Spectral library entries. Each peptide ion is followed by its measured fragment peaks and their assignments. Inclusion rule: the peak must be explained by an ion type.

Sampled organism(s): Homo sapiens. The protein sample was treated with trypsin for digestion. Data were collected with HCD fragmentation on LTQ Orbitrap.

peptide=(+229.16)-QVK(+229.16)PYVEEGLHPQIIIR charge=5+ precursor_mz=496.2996
110.07: 658 = immonium H
136.08: 82 = immonium Y
175.12: 147 = y1
226.12: 114 = int(PQ)
230.17: 481 = intact tag
233.13: 183 = int(PY-CO)
235.12: 26 = int(HP)
261.12: 59 = int(PY)
271.18: 30 = y2-NH3
288.20: 32 = y2
308.17: 45 = int(GLH)
316.11: 27 = int(EEG)
330.23: 53 = a1
339.20: 99 = int(PQI)
358.23: 391 = b1
370.25: 38 = y6^2+
401.29: 44 = y3
407.78: 999 = b3^2+
438.77: 70 = y7^2+
452.29: 37 = int(PQII)
456.31: 56 = b4^2+
457.30: 85 = b2
514.37: 46 = y4
537.84: 360 = b5^2+
579.34: 25 = y10-H2O^2+
587.37: 53 = b6^2+
588.35: 31 = y10^2+
642.43: 47 = y5
643.87: 45 = y11-H2O^2+
652.87: 37 = y11^2+
653.37: 40 = y11^2+ 13C
722.46: 30 = y6-NH3
739.48: 687 = y6
876.54: 84 = y7
1046.65: 27 = y9
Certainty: 99%